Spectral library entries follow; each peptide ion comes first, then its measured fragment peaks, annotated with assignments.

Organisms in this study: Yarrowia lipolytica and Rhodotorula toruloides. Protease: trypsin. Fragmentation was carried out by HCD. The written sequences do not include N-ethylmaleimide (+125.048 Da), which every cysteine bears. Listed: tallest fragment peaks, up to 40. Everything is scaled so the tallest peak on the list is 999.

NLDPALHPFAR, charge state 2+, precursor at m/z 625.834
110.071	74 <immonium H>
120.081	75 <immonium F>
159.112	61
175.118	58 <y1>
187.107	70
197.128	71
200.139	300 <a2>
201.123	121
211.108	80 <b2-NH3>
215.139	90
228.134	354 <b2>
284.124	69 <internal DPA>
343.162	157 <b3>
419.243	60 <internal PALH>
439.210	53
439.711	72
454.760	922 <y8++>
490.279	357 <y4>
512.320	640
514.257	90
573.806	171
597.410	488
616.305	70
617.322	90 <precursor-NH3++>
740.422	117 <y6>
761.395	58 <b7>
811.457	86 <y7>
823.420	105
845.409	62
876.415	52
878.413	116
891.481	53 <y8-NH3>
892.470	124
894.419	75
908.513	999 <y8>
958.494	67
1023.540	309 <y9>
1026.513	72
1027.512	207
1045.521	73
Probability: 99%

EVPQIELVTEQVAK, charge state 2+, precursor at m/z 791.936
115.085	16
129.101	10 <y1-H2O>
147.112	14 <y1>
178.316	21
183.111	16
198.122	23 <internal PQ-CO>
201.122	66 <a2>
218.148	30 <y2>
226.117	233 <internal PQ>
229.117	21 <b2>
311.205	20
317.217	14 <y3>
339.201	85 <internal PQI>
436.217	14 <b4-H2O>
445.276	23 <y4>
468.244	95 <internal PQIE>
549.301	12 <b5-H2O>
567.313	16 <b5>
574.317	26 <y5>
581.328	48 <internal PQIEL>
620.349	26 <y11-H2O++>
660.360	12
668.877	21 <y12-H2O++>
669.368	87 <y12-NH3++>
675.366	102 <y6>
677.881	999 <y12++>
680.394	41 <internal PQIELV>
774.434	118 <y7>
781.442	13
887.517	111 <y8>
910.489	11
915.491	10
998.544	16 <y9-H2O>
1016.559	233 <y9>
1038.547	13
1129.642	265 <y10>
1137.612	13
1240.681	14 <y11-NH3>
1257.699	33 <y11>
1354.751	121 <y12>
Probability: 99%